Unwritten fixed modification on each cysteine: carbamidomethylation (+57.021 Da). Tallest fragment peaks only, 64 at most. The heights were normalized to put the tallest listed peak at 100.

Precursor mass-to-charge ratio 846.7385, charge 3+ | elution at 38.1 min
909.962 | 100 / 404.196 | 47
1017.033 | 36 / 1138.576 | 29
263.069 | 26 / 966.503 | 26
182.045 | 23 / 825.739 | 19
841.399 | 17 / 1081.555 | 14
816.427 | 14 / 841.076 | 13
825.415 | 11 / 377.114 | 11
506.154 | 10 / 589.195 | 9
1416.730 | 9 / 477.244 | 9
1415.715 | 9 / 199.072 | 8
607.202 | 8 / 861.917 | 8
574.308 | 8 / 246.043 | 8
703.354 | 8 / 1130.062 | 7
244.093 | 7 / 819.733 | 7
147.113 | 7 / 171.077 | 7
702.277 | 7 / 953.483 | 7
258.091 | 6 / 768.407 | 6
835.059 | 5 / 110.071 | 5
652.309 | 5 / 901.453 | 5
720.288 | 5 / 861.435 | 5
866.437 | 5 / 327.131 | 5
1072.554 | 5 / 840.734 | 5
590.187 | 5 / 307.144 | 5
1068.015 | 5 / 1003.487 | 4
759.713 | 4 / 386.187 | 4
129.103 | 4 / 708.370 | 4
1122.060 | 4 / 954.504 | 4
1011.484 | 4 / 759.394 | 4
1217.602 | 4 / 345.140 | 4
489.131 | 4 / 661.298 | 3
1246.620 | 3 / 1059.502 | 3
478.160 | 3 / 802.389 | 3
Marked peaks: 110.07 (Imm-H) | 129.10 (y1-H2O) | 147.11 (y1) | 199.07 (b2-CH4SO) | 244.09 (internal NE) | 258.09 (internal PC) | 263.07 (b2) | 307.14 (y2) | 327.13 (internal NET-H2O) | 345.14 (internal NET) | 377.11 (b3) | 386.19 (y3-H2O) | 404.20 (y3) | 477.24 (y8^2) | 478.16 (a4) | 489.13 (b4-NH3) | 506.15 (b4) | 574.31 (y5) | 589.20 (b5-H2O) | 590.19 (b5-NH3) | 607.20 (b5) | 652.31 (internal PGERPD) | 702.28 (b6-H2O) | 703.35 (y6) | 720.29 (b6) | 759.39 (y13-H2O^2) | 768.41 (y13^2) | 816.43 (y7) | 840.73 (precursor-H2O^3) | 841.08 (precursor-NH3^3) | 861.44 (y15^2) | 901.45 (y16-NH3^2) | 909.96 (y16^2) | 953.48 (y8) | 966.50 (y17^2) | 1011.48 (b18^2) | 1017.03 (y18^2) | 1059.50 (b19-NH3^2) | 1068.02 (b19^2) | 1072.55 (y19-H2O^2) | 1081.56 (y19^2) | 1130.06 (y20-NH3^2) | 1138.58 (y20^2)
Likeliest peptide: DM[Oxidation]NETLPGERPDTIHLEGLPCK [firm, 99%]
Formula: C106H172N30O38S2 | Error: +1.8 ppm | Protein: A-kinase anchor protein 17A (AKAP17A, Q02040) | Location: 136-157 | Organism: Homo sapiens | Measured neutral mass: 2537.194 Da | Residues the ladder does not order: D1-M2, G8-E9, R10-I14

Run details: Sample organism: Homo sapiens. Experimental condition: material: cell lysate affinity pull-down. Enzyme: trypsin. Run on Q Exactive Plus, fragmented with HCD.